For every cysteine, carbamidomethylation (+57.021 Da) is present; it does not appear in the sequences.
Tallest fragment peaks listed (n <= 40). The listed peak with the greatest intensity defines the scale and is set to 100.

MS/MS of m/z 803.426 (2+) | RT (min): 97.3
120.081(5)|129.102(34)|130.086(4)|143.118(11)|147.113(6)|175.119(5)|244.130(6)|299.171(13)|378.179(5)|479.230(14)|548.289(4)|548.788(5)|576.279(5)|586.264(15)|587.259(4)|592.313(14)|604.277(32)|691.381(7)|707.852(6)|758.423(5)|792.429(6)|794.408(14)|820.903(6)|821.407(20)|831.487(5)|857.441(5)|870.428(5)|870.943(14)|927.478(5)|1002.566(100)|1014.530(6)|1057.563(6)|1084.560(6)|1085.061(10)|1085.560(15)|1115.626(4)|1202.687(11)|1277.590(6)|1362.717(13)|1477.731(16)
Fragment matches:
- y1-H2O, 129.102
- y1-NH3, 130.086
- y1, 147.113
- b2, 244.130
- y3, 378.179
- y4, 479.230
- a5, 576.279
- b5-H2O, 586.264
- y5, 592.313
- b5, 604.277
- y6, 691.381
- y7, 792.429
- precursor-H2O++, 794.408
- y9, 1002.566
- b9, 1014.530
- y11, 1202.687
- y12, 1362.717
- y13, 1477.731
Top hit: KDCSLPLTVLTCAK (prob. 0.99)
Molecular formula: C68H120N18O22S2
Intensity explained: 65%
Bonds covered: 10 of 13
Protein: Cytosolic carboxypeptidase 1 (AGTPBP1, Q9UPW5)
Taxon: Homo sapiens
Measured neutral mass: 1604.837 Da

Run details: The sample originates from Homo sapiens. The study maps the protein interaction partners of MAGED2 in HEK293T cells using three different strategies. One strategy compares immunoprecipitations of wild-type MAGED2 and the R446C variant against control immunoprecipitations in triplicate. Conditions of this sample: strain: HEK293T; material: cells. Digested with trypsin. Note that fragmentation was by HCD.